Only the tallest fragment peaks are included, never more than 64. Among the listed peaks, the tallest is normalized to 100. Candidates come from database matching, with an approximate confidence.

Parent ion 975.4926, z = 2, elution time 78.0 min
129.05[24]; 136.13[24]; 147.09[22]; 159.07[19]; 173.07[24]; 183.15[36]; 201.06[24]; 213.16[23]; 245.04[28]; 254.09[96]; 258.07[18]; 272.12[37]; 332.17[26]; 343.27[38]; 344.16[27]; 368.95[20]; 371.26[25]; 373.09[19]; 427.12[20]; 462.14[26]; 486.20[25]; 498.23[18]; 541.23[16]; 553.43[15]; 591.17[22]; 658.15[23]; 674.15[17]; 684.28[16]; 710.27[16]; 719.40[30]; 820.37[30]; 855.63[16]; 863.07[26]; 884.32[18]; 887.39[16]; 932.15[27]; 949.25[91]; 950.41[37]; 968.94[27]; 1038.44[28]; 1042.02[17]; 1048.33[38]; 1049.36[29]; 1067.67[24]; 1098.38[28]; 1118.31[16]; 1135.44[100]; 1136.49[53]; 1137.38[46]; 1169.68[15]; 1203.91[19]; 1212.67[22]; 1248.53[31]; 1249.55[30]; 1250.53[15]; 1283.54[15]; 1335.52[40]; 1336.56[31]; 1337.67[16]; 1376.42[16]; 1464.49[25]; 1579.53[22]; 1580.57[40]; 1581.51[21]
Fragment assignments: 147.09 = y1, 462.14 = y4, 591.17 = y5, 719.40 = y6, 820.37 = y7, 949.25 = y8, 1048.33 = y9, 1135.44 = y10, 1248.53 = y11, 1335.52 = y12, 1464.49 = y13, 1579.53 = y14, 201.06 = b2, 272.12 = b3, 371.26 = b4, 486.20 = b5, 129.05 = y1-H2O, 373.09 = y3-H2O, 183.15 = b2-H2O, 254.09 = b3-H2O, 684.28 = b7-H2O, 884.32 = b9-H2O, 173.07 = a2, 674.15 = a7, 950.41 = y8 13C, 1049.36 = y9 13C, 1136.49 = y10 13C, 1249.55 = y11 13C, 1336.56 = y12 13C
Sequence: LSAVDESLSVETQEAMLK - 99%
Molecular formula: C82H140N20O32S
Theoretical neutral mass: 1948.9663 Da
Error: +2.2 ppm
Intensity explained: 57%
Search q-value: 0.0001
Residues whose order the peaks leave open: L1-S2, A15-L17

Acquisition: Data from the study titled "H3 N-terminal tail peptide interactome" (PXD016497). The sample originates from Xenopus laevis. Sample details: material: egg extract; extract: biotinylated H3.3 N-terminal tail peptide pull-down, streptavidin beads. Proteins were subjected to digestion with trypsin. Setup: Orbitrap Fusion, HCD. Low-resolution MS/MS; allow 0.5 m/z on fragment masses.